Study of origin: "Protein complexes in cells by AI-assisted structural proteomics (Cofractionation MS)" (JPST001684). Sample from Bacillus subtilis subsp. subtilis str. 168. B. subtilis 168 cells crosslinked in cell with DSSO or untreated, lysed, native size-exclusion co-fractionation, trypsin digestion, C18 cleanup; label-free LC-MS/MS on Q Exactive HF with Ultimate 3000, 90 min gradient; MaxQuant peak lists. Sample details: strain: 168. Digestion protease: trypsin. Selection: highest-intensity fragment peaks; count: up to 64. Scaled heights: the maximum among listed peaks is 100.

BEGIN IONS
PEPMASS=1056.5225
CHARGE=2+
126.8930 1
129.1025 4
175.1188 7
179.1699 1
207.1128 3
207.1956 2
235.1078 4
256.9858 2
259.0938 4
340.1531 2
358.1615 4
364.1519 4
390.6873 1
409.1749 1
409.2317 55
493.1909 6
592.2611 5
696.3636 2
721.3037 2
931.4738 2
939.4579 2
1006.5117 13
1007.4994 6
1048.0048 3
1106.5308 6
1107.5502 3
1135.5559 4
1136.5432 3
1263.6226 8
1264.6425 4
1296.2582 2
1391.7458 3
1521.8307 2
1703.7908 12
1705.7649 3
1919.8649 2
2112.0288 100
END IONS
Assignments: 175.1188 (y1 +R), 409.2317 (y3 +PH), 1006.5117 (y9), 1135.5559 (y10 +E), 1263.6226 (y11 +K), 1391.7458 (y12 +K), 696.3636 (y12^2), 939.4579 (y16^2), 235.1078 (b2 +AY), 364.1519 (b3 +E), 493.1909 (b4 +E), 592.2611 (b5 +V), 721.3037 (b6 +E), 1106.5308 (b9 +KKE), 1703.7908 (b15), 207.1128 (a2), 1048.0048 (parent-NH3^2), 2112.0288 (parent), 259.0938 (internal EE), 340.1531 (internal EEV-H2O), 358.1615 (internal EEV)
Interpretation: AYEEVEKKEPIANSDPHR (confidence 99%)
Modifications: none
Molecular formula: C91H142N26O32
Precursor mass error: +1.0 ppm
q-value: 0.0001
Species: Bacillus subtilis
Precursor neutral mass: 2111.030 Da
Order not shown by the fragments: A1-Y2, P10-D15, P16-H17